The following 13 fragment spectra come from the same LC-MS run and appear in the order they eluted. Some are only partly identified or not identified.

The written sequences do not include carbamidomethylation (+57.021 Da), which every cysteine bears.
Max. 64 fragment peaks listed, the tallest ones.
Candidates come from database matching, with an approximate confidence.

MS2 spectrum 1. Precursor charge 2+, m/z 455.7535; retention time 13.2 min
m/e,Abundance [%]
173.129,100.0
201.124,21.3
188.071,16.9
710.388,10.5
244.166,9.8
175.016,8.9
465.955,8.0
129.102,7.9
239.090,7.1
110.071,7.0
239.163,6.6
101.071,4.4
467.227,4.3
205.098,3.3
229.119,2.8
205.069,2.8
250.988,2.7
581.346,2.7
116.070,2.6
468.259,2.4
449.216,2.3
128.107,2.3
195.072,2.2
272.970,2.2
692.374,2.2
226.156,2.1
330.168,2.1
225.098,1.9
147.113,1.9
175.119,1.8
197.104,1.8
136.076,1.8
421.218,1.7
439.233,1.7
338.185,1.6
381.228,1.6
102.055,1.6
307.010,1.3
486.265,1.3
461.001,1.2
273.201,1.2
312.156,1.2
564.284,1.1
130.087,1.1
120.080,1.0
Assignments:
147.113  y(1)
244.166  y(2)
381.228  y(3)
468.259  y(4)
581.346  y(5)
710.388  y(6)
201.124  b(2)
330.168  b(3)
129.102  y(1)-H2O
130.087  y(1)-NH3
226.156  y(2)-H2O
692.374  y(6)-H2O
312.156  b(3)-H2O
173.129  a(2)
197.104  SH-CO internal
225.098  SH internal
229.119  VE internal
338.185  LSH internal
467.227  ELSH internal
102.055  Imm-E
110.071  Imm-H
Best candidate: TVELSHPK
Confidence: 0.95
Elemental formula: C40H67N11O13
Matched intensity: 68%
Bonds covered: 6 of 7

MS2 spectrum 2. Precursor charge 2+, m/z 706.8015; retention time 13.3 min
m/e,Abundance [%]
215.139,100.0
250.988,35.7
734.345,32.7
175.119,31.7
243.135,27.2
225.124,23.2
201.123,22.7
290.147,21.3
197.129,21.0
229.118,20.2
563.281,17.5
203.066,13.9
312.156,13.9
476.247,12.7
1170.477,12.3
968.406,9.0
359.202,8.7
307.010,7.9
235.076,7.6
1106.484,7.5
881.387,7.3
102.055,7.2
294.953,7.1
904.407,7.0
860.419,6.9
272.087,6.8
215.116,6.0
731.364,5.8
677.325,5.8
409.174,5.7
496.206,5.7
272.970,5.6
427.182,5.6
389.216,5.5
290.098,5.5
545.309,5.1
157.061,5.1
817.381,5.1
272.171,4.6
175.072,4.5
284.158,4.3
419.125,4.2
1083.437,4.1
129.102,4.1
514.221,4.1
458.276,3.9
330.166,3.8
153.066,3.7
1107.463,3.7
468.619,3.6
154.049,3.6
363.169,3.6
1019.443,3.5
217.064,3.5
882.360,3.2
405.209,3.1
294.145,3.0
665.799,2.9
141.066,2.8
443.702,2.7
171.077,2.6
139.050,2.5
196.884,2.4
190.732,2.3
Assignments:
175.119  y(1)
290.147  y(2)
389.216  y(3)
476.247  y(4)
563.281  y(5)
677.325  y(6)
734.345  y(7)
881.387  y(8)
968.406  y(9)
1083.437  y(10)
1170.477  y(11)
243.135  b(2)
330.166  b(3)
817.381  y(8)-CH4SO
1019.443  y(10)-CH4SO
225.124  b(2)-H2O
312.156  b(3)-H2O
427.182  b(4)-H2O
514.221  b(5)-H2O
102.055  a(1)
215.139  a(2)
157.061  SS-H2O internal
175.072  SS internal
201.123  LS internal
203.066  SD internal
217.064  SM[+15.9949]-H2O internal
235.076  SM[+15.9949] internal
272.087  SDS-H2O internal
290.098  SDS internal
Best candidate: ELSDSM[+15.9949]GNSSVDR
Confidence: 0.99
Elemental formula: C53H89N17O26S
Matched intensity: 66%
Bonds covered: 11 of 12
Species: Xenopus laevis

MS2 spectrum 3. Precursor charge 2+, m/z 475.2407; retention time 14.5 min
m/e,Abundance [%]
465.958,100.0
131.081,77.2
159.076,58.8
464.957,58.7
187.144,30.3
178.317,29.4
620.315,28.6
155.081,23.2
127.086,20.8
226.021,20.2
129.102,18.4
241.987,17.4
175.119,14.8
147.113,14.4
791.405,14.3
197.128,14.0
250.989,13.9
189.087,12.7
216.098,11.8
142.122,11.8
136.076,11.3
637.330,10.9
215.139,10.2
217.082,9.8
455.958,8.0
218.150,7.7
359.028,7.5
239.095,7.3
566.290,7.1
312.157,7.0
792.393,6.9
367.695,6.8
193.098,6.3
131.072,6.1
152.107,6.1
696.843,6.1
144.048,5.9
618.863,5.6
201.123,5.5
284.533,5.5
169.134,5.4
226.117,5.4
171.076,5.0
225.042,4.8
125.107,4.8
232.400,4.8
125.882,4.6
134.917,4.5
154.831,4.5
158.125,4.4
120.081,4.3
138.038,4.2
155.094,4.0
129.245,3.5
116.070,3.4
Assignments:
147.113  y(1)
218.150  y(2)
566.290  y(5)
637.330  y(6)
367.695  y(7)^2
791.405  y(8)
159.076  b(2)
216.098  b(3)
129.102  y(1)-H2O
201.123  y(2)-NH3
131.081  a(2)
226.117  AGP internal
120.081  Imm-F
Best candidate: SAGPANFSAK
Confidence: 0.90
Elemental formula: C41H64N12O14
Matched intensity: 30%
Bonds covered: 6 of 9
Species: Xenopus laevis

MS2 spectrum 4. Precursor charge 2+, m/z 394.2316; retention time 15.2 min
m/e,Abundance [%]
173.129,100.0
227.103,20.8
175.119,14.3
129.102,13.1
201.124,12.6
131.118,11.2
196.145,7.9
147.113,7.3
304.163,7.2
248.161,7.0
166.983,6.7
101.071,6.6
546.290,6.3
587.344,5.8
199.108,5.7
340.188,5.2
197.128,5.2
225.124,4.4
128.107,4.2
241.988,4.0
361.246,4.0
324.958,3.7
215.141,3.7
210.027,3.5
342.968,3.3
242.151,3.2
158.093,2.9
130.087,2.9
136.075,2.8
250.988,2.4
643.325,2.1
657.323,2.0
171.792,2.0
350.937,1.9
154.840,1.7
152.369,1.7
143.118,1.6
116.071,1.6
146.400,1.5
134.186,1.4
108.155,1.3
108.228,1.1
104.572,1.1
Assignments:
147.113  y(1)
248.161  y(2)
361.246  y(3)
587.344  y(5)
201.124  b(2)
129.102  y(1)-H2O
130.087  y(1)-NH3
173.129  a(2)
197.128  VP internal
199.108  PE-CO internal
215.141  IT internal
227.103  PE internal
340.188  PEI internal
Best candidate: TVPEITK
Confidence: 0.30

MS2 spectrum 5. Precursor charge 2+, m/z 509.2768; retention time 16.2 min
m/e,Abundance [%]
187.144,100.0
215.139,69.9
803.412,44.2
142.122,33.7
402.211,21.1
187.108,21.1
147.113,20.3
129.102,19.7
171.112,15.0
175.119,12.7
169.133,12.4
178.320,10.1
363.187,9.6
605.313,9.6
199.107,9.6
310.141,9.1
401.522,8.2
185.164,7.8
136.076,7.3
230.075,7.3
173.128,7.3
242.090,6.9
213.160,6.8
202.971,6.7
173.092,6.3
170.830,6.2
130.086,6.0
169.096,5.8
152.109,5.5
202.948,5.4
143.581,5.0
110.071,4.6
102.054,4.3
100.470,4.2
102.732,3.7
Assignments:
147.113  y(1)
363.187  y(3)
605.313  y(5)
803.412  y(7)
402.211  y(7)^2
215.139  b(2)
129.102  y(1)-H2O
130.086  y(1)-NH3
187.144  a(2)
171.112  TP-CO internal
199.107  TP internal
102.054  Imm-E
Best candidate: ITPTELSEK
Confidence: 0.65

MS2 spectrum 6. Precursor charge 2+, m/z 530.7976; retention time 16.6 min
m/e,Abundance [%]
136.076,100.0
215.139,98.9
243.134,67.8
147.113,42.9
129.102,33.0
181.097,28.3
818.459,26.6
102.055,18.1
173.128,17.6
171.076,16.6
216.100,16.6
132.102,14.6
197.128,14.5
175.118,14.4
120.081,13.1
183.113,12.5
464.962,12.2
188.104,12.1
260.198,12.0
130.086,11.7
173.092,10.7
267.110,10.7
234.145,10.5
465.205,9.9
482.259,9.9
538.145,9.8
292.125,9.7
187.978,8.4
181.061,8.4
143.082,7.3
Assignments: no ion series assigned
Best candidate: no confident match

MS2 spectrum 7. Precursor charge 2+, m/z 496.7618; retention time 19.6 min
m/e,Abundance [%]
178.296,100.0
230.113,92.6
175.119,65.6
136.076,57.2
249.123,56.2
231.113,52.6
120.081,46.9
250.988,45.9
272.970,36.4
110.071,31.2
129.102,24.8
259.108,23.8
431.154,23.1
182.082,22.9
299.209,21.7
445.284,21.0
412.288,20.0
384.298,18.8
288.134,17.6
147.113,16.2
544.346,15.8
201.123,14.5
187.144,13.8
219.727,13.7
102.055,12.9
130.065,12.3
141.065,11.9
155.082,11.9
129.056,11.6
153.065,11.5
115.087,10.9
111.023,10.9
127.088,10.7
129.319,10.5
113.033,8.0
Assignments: no ion series assigned
Best candidate: no peptide assigned

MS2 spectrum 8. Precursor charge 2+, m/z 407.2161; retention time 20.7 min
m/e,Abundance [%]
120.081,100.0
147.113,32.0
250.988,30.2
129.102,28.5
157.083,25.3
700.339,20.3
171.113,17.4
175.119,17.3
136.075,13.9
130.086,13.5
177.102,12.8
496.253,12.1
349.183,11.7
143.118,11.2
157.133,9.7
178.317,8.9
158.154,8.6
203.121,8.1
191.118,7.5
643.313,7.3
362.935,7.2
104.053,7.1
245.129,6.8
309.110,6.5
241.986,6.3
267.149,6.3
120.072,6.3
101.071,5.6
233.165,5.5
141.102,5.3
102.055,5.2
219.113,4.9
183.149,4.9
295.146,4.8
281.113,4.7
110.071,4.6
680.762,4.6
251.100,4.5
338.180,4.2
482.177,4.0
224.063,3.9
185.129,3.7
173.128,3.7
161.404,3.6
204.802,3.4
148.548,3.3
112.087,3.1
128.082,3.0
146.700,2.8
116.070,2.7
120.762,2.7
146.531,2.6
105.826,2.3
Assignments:
175.119  y(1)
349.183  y(3)
496.253  y(4)
643.313  y(5)
700.339  y(6)
171.113  b(2)
143.118  a(2)
112.087  Imm-R-NH3
120.081  Imm-F
Best candidate: IGFFSSR
Confidence: 0.80

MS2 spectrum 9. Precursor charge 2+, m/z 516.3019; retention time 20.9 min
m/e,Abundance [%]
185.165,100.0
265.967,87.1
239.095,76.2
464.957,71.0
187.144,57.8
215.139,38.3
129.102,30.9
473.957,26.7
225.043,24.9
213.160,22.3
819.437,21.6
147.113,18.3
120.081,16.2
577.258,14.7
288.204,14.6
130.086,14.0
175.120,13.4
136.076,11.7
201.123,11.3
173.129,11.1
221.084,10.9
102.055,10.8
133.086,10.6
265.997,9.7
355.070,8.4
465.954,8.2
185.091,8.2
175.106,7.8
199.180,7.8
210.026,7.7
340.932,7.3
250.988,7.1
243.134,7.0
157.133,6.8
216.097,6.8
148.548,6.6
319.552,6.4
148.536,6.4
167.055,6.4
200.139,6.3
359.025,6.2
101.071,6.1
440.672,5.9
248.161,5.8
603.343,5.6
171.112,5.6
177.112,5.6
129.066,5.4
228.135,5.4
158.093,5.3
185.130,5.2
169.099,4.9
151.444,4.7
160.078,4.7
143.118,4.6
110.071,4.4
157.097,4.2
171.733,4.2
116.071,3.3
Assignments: no ion series assigned
Best candidate: no confident match

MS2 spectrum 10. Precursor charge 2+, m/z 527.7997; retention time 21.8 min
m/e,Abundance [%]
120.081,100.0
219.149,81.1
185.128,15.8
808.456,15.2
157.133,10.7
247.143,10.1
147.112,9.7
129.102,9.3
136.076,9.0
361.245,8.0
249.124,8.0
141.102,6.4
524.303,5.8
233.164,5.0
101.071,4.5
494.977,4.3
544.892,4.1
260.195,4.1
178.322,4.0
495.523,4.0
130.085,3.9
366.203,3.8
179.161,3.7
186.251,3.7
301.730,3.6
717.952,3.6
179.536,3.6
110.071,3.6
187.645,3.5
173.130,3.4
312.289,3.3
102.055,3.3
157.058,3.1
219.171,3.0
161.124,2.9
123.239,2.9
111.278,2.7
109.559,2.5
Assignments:
147.112  y(1)
260.195  y(2)
361.245  y(3)
524.303  y(4)
808.456  y(7)
247.143  b(2)
129.102  y(1)-H2O
130.085  y(1)-NH3
219.149  a(2)
120.081  Imm-F
136.076  Imm-Y
Best candidate: FVGNIYTLK
Confidence: 0.80

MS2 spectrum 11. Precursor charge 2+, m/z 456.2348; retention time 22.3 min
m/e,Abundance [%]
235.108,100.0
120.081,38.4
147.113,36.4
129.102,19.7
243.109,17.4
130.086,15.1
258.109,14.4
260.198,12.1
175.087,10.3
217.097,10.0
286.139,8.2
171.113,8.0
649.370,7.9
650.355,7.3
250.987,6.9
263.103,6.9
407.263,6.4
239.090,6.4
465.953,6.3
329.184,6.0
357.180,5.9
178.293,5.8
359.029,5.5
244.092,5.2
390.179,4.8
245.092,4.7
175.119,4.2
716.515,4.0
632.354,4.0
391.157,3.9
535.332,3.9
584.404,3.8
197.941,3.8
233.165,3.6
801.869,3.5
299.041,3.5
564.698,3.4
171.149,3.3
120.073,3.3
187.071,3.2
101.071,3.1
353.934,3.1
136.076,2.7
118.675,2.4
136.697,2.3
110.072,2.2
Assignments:
147.113  y(1)
260.198  y(2)
407.263  y(3)
535.332  y(4)
649.370  y(5)
263.103  b(2)
129.102  y(1)-H2O
130.086  y(1)-NH3
245.092  b(2)-H2O
235.108  a(2)
243.109  NQ internal
390.179  FNQ internal
101.071  Imm-Q
120.081  Imm-F
Best candidate: DFNQFIK
Confidence: 0.85
Elemental formula: C43H62N10O12
Matched intensity: 62%
Bonds covered: 5 of 6

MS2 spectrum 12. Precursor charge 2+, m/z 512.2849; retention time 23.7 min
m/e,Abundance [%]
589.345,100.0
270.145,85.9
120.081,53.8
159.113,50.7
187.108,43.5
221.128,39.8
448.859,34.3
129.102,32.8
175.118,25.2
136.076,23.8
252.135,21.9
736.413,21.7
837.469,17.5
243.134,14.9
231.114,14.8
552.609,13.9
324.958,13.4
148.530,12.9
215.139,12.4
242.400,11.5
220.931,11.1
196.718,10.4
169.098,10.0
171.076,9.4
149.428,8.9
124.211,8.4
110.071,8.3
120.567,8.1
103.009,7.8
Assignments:
175.118  y(1)
589.345  y(5)
736.413  y(6)
187.108  b(2)
169.098  b(2)-H2O
270.145  b(3)-H2O
159.113  a(2)
120.081  Imm-F
Best candidate: VSTFPFLGR
Confidence: 0.85
Elemental formula: C49H74N12O12
Matched intensity: 54%
Bonds covered: 4 of 8

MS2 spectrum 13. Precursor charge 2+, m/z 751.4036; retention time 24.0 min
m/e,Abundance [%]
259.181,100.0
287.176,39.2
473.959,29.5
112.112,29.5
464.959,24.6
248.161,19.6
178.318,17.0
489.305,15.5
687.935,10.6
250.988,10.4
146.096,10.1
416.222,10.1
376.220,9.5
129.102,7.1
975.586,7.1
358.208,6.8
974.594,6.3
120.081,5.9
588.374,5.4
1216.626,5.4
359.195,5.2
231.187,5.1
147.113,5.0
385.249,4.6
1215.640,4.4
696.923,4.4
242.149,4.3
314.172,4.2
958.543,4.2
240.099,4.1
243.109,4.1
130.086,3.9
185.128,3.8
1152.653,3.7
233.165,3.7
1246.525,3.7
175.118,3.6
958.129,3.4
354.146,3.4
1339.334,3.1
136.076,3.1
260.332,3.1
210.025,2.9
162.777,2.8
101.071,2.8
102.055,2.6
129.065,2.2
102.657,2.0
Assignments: no ion series assigned
Best candidate: unknown

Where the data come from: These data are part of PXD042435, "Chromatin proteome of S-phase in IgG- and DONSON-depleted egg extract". Derived from Xenopus laevis. Recorded for this sample: material: egg extract replicating chromatin; fraction: band 05. Cleaved with trypsin. The mass spectrometer used for acquisition was Orbitrap Fusion Lumos.